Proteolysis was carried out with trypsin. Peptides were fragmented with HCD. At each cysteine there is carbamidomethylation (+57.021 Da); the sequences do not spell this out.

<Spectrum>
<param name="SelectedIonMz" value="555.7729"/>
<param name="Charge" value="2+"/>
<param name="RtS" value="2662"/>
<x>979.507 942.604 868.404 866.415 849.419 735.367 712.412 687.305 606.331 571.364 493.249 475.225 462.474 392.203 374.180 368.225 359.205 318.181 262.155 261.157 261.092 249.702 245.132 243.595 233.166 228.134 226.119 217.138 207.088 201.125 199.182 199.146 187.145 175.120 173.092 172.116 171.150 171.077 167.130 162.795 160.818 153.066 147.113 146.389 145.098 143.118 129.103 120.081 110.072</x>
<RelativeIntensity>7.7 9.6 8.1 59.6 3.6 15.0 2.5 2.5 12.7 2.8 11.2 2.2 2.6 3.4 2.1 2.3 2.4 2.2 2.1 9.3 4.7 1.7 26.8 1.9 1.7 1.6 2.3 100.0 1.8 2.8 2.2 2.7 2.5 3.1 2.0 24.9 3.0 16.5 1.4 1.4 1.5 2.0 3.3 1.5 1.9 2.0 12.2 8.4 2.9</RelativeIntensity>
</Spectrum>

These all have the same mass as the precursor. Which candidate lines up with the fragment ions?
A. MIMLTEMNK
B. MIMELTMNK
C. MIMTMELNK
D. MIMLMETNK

B, sequence MIMELTMNK. Compare the matched b and y ions: 7 for A, 9 for B, 6 for C and 6 for D.

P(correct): 99%
Ion assignments: 147.113 = y1+, 261.157 = y2+, 392.203 = y3+, 493.249 = y4+, 606.331 = y5+, 735.367 = y6+, 866.415 = y7+, 979.507 = y8+, 245.132 = b2+, 129.103 = y1-H2O+, 217.138 = a2+, 261.092 = int ME, 475.225 = int MELT